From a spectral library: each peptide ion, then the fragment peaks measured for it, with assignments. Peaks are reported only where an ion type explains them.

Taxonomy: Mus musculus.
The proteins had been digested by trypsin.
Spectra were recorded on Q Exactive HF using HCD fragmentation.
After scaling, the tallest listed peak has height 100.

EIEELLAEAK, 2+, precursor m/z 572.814
129.10: 100 (y1-H2O)
130.09: 30 (y1-NH3)
147.11: 42 (y1)
200.14: 9 (y2-H2O)
201.12: 8 (y2-NH3)
215.14: 43 (a2)
218.15: 21 (y2)
225.12: 8 (b2-H2O)
243.13: 12 (b2)
296.16: 4 (int LAE-H2O)
314.17: 24 (int LAE)
329.18: 10 (y3-H2O)
347.19: 5 (y3)
354.17: 13 (b3-H2O)
356.22: 5 (int ELL)
372.18: 9 (b3)
385.21: 4 (int LAEA)
418.23: 16 (y4)
483.21: 4 (b4-H2O)
531.31: 12 (y5)
644.40: 10 (y6)
773.44: 6 (y7)
902.48: 6 (y8)
Confidence: 0.90

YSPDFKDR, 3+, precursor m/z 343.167
112.09: 4 (R-NH3 immonium)
120.08: 47 (F immonium)
136.08: 100 (Y immonium)
157.11: 3 (y1-H2O)
158.09: 10 (y1-NH3)
175.12: 57 (y1)
223.11: 12 (a2)
251.10: 2 (b2)
273.12: 3 (y2-NH3)
282.11: 3 (int SPD-H2O)
283.16: 6 (y4++)
290.15: 15 (y2)
300.12: 5 (int SPD)
389.20: 6 (y6++)
401.22: 3 (y3-NH3)
418.24: 25 (y3)
548.28: 4 (y4-NH3)
565.31: 34 (y4)
662.33: 3 (y5-H2O)
663.31: 4 (y5-NH3)
680.34: 35 (y5)
Confidence: 0.99

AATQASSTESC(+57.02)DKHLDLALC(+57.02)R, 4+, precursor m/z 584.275
110.07: 44 (H immonium)
112.09: 12 (R-NH3 immonium)
115.09: 34 (a2)
133.04: 28 (C(cam) immonium)
143.08: 30 (b2)
158.09: 11 (y1-NH3)
175.12: 100 (y1)
226.12: 25 (b3-H2O)
244.13: 14 (b3)
300.16: 31 (int DLA)
301.15: 13 (int ATQ)
318.12: 14 (y2-NH3)
335.15: 15 (y2)
342.20: 13 (int LDL)
372.19: 16 (b4)
431.21: 12 (y3-NH3)
448.23: 26 (y3)
499.27: 13 (y8++)
519.27: 43 (y4)
632.36: 81 (y5)
744.36: 11 (y12++)
747.38: 78 (y6)
860.47: 64 (y7)
946.43: 13 (y16++)
997.53: 62 (y8)
Confidence: 0.90